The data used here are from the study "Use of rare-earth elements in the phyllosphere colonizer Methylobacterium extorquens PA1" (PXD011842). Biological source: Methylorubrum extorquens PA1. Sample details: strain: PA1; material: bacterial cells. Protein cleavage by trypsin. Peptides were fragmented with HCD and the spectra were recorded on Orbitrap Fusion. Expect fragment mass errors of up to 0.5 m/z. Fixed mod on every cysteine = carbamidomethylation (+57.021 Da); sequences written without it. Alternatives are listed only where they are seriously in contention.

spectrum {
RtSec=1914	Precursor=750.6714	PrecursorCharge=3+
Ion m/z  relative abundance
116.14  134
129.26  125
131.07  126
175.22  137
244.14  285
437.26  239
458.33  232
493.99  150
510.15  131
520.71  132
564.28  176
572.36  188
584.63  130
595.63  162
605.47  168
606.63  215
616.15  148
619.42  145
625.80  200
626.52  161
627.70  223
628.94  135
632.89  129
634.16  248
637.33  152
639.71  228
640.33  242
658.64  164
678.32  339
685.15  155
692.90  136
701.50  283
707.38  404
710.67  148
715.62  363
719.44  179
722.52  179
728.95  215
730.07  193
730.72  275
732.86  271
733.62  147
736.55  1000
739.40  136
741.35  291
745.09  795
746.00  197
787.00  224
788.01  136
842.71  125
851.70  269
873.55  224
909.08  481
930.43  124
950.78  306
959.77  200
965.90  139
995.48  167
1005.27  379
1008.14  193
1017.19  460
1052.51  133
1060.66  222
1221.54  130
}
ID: [+43.0058]-SSDTDEEKAEEIQESREPK
Match probability: 60%
Alternatives: another sequence or form (prob. 40%)
Peak identities: {"y15++": 909.08, "y17++": 1017.19, "y18+++": 707.38, "b6": 678.32, "y2": 244.14, "y14++": 851.70, "y16+++": 640.33, "y7++": 437.26, "y7": 873.55, "y13++": 787.00, "y18++": 1060.66, "y15+++": 606.63, "y16++": 959.77, "y12++": 722.52, "y11++": 658.64, "y8++": 493.99, "b18++": 1052.51, "b11++": 632.89, "b1": 131.07, "b16-H2O++": 930.43}